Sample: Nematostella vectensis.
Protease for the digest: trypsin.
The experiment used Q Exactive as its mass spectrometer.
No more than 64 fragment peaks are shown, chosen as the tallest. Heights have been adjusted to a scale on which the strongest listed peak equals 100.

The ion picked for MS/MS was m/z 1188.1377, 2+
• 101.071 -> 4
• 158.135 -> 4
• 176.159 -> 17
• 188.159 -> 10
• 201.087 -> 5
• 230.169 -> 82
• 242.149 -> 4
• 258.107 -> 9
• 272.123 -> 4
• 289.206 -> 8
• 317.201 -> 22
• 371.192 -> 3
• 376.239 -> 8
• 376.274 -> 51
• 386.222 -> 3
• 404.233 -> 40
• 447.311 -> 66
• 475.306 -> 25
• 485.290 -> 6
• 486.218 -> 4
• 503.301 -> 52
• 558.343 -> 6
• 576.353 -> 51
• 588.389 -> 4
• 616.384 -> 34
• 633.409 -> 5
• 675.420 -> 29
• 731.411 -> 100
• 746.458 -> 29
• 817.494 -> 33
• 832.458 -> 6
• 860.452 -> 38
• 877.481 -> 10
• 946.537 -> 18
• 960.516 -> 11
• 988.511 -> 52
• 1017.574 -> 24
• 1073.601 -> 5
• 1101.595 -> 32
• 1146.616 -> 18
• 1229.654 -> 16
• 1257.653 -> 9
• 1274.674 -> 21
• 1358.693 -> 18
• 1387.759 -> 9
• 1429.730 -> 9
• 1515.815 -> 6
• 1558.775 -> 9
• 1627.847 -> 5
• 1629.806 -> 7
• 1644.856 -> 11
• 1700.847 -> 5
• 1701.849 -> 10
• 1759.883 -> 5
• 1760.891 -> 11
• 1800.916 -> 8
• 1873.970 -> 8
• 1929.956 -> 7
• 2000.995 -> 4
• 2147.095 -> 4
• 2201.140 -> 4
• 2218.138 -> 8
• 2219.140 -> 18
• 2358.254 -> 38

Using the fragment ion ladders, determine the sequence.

With m/z 1188.1377 and charge 2+, the precursor has a neutral mass of 2374.261 Da.

y-ion ladder, read starting at the C-terminus, from H2O plus a proton (19.018):
y1 376.274: +357.256 = K(+229.16)
y2 447.311: +71.037 = A
y3 576.353: +129.042 = E
y4 675.420: +99.067 = V
y5 746.458: +71.038 = A
y6 817.494: +71.036 = A
y7 946.537: +129.043 = E
y8 1017.574: +71.037 = A
y9 1146.616: +129.042 = E
y10 1274.674: +128.058 = Q
y11 1387.759: +113.085 = L/I
y12 1515.815: +128.056 = Q
y13 1644.856: +129.041 = E
y14 1759.883: +115.027 = D
The last y ion falls 615.39 short of MH+, which corresponds to a stretch that the mass alone does not identify

Reading the b ions from the N-terminus, with a proton (1.007) as the start:
b1 317.201: +316.194 = S with the terminal +229.16
b2 404.233: +87.032 = S
b3 503.301: +99.068 = V
b4 616.384: +113.083 = L/I
b5 731.411: +115.027 = D
b6 860.452: +129.041 = E
b7 988.511: +128.059 = Q
b8 1101.595: +113.084 = L/I
b9 1229.654: +128.059 = Q
b10 1358.693: +129.039 = E
b11 1429.730: +71.037 = A
b12 1558.775: +129.045 = E
b13 1629.806: +71.031 = A
b14 1700.847: +71.041 = A

Spectrum assigned to [+229.1629]-SSVLDEQIQEAEAAVEAK[+229.1629] (calc. 2374.263 Da). Telling L from I takes more than these masses.

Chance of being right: 99%
Peak identities: y1 376.274; y2 447.311; y3 576.353; y4 675.420; y5 746.458; y6 817.494; y7 946.537; y8 1017.574; y9 1146.616; y10 1274.674; y11 1387.759; y12 1515.815; y13 1644.856; y14 1759.883; b1 317.201; b2 404.233; b3 503.301; b4 616.384; b5 731.411; b6 860.452; b7 988.511; b8 1101.595; b9 1229.654; b10 1358.693; b11 1429.730; b12 1558.775; b13 1629.806; b14 1700.847; y3-H2O 558.343; y10-NH3 1257.653; b2-H2O 386.222; b3-H2O 485.290; a1 289.206; a2 376.239; a3 475.306; a4 588.389; a6 832.458; a7 960.516; a8 1073.601; internal EA 201.087; internal QI 242.149; internal EQ 258.107; internal AEA 272.123; internal EQI 371.192; internal LDEQ 486.218; imm(Q) 101.071; cleaved tag 230.169; b14 M+1 1701.849; y14 M+1 1760.891